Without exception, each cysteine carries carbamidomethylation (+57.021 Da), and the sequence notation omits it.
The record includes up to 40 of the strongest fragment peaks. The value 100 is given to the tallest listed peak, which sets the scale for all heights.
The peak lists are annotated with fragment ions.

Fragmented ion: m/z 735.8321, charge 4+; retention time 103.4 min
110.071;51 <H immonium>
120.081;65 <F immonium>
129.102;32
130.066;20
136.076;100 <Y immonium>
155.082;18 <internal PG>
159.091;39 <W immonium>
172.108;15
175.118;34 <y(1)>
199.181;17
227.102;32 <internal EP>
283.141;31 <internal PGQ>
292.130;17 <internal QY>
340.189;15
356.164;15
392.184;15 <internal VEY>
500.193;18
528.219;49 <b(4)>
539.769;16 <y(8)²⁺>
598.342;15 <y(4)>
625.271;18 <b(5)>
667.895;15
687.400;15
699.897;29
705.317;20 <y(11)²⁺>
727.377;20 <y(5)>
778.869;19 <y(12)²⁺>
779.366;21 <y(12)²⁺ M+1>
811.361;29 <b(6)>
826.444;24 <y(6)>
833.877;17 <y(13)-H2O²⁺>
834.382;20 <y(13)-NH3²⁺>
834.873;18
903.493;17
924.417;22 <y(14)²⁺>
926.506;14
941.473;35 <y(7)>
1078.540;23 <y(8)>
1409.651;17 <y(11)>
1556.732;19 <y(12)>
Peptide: NFHEPWPGQYQFSEDHDVEYFLR
How sure: 99%
Mods: none; Formula: C137H178N34O40; Monoisotopic mass: 2939.2940 Da; Error: +1.8 ppm; Explained intensity: 77%; Cleavages seen: 12 of 22; Peptide ends: one end was not made by the enzyme; Stretches of unproven order: N1-E4, P7-Q9, Y10-Q11, S13-D15, Y20-L22

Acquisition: Derived from Homo sapiens. Recorded for this sample: material: urine; method: Orbitrap Exploris 480, FAIMS 3 compensation voltages, 180 min gradient. The protein sample was treated with trypsin for digestion. Ions fragmented via HCD.